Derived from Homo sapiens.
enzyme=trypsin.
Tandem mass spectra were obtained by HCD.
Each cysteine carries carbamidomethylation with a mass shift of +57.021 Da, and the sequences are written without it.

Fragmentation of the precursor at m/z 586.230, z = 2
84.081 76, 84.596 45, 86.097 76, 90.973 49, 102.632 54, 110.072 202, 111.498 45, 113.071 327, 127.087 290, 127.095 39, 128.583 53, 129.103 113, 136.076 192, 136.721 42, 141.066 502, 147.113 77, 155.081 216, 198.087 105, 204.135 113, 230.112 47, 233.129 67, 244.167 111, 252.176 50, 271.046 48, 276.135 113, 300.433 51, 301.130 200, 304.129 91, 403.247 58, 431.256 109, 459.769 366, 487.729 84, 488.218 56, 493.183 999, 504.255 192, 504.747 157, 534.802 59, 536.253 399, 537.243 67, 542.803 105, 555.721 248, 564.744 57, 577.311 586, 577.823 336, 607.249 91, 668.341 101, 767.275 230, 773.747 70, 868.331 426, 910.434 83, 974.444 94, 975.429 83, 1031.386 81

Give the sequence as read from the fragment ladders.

Precursor neutral mass is 1170.445 Da (m/z 586.230, charge state 2+).

Reading from the C-terminal end, the y series starts at water plus a proton (19.018):
y1 147.113: +128.095 = K
y2 204.135: +57.022 = G
y? 607.249: +403.114 = an open gap
y? 767.275: +160.026 = C(+57.02)
y? 868.331: +101.056 = T
y? 1031.386: +163.055 = Y
From: last y ion; to: whole peptide (MH+); difference: 140.07 = P with the terminal +43.01

b-ion ladder, read starting at the N-terminus, from a single proton (1.007):
b1 141.066: +140.059 = P with the terminal +43.01
b2 304.129: +163.063 = Y

What the steps support is (+43.01)-PYTC[403.114]GK; they leave the rest open.

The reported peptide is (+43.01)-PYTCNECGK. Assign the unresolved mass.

The gap of 403.114 is NEC(+57.02), calculated 403.116.
The whole peptide comes to 1170.443 Da, against 1170.445 measured.

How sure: 99%
Peak labels: 84.08 imm(K-17) | 113.07 a1 | 129.10 y1-18 | 136.08 imm(Y) | 141.07 b1 | 147.11 y1 | 204.14 y2 | 276.14 a2 | 304.13 b2 | 607.25 y5 | 767.28 y6 | 868.33 y7 | 1031.39 y8